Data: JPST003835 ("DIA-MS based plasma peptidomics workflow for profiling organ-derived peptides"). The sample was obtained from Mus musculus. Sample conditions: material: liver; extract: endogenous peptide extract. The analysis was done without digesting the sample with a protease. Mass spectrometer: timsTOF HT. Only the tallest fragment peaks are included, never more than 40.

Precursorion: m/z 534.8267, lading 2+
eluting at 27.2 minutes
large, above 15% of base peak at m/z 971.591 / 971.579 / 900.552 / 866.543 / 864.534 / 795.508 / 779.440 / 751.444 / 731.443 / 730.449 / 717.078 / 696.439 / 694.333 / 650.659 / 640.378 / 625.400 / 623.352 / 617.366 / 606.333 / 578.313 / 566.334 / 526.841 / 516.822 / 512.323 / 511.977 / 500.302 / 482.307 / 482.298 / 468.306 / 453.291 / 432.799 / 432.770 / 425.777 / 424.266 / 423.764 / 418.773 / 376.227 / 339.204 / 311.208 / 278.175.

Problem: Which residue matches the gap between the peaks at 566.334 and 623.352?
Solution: The gap comes to 57.018. The residue that fits is glycine (G), residue mass 57.021.

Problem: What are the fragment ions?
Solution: 311.208: a4+; 339.204: b4+; 376.227: b8++; 423.764: b9-H2O++; 432.770: b9++; 482.307: b10++; 566.334: b6+; 606.333: b7-NH3+; 617.366: y6+; 623.352: b7+; 730.449: y7+; 751.444: b8+; 864.534: b9+; 900.552: y9+; 971.591: y10+

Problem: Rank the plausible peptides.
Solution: PAGILNGKLVS, almost certain

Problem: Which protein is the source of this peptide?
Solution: C-1-tetrahydrofolate synthase, cytoplasmic (Mthfd1, Q922D8), residues 3 to 13.